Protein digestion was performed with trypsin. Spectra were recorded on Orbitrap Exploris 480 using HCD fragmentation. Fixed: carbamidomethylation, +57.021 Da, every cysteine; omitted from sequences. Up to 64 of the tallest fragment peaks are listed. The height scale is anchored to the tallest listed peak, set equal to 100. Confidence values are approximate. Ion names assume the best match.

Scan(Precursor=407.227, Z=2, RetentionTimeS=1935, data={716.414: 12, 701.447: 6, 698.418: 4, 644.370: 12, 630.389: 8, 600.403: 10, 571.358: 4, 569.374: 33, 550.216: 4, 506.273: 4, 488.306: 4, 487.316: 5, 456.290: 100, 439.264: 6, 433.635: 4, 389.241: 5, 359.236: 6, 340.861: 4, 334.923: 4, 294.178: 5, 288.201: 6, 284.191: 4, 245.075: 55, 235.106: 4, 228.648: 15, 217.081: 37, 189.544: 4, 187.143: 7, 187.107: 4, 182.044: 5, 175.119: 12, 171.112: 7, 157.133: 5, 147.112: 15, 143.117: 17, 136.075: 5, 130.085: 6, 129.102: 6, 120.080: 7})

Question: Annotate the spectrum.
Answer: 175.119 (y1), 217.081 (a2), 228.648 (y4 2+), 245.075 (b2), 288.201 (y2), 359.236 (y3), 439.264 (y4-NH3), 456.290 (y4), 569.374 (y5), 698.418 (y6)

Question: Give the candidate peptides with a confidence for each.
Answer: DELPAIR
Probability correct: 0.99

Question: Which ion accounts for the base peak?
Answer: m/z 456.290 is due to y4, that is, the last 4 residues (PAIR), charge 1+.

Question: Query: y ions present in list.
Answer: y1, y2, y3, y4, y5 and y6.

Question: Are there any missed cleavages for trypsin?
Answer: No, none.